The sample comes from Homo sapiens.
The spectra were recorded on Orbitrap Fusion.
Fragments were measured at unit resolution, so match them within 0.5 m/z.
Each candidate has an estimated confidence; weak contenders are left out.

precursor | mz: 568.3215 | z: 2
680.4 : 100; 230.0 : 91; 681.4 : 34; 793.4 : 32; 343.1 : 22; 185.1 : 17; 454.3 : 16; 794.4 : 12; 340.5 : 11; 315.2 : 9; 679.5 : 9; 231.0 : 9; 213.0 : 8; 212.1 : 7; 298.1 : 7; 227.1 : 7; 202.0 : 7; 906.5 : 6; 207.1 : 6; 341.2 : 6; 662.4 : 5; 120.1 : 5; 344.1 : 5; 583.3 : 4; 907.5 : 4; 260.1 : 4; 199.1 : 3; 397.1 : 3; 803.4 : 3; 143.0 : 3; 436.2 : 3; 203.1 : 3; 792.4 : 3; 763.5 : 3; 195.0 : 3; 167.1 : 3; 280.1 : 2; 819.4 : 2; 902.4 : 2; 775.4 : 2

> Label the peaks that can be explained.
167.1,y1-H2O
185.1,y1
202.0,a2
212.1,b2-H2O
213.0,b2-NH3
230.0,b2
315.2,a3
340.5,y6(2+)
341.2,y3
343.1,b3
397.1,y7(2+)
436.2,y4-H2O
454.3,y4
583.3,y5
662.4,y6-H2O
680.4,y6
681.4,y6 M+1
775.4,y7-H2O
793.4,y7
794.4,y7 M+1
906.5,y8
907.5,y8 M+1

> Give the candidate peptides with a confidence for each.
DNILPELGVR(+10.01) - confident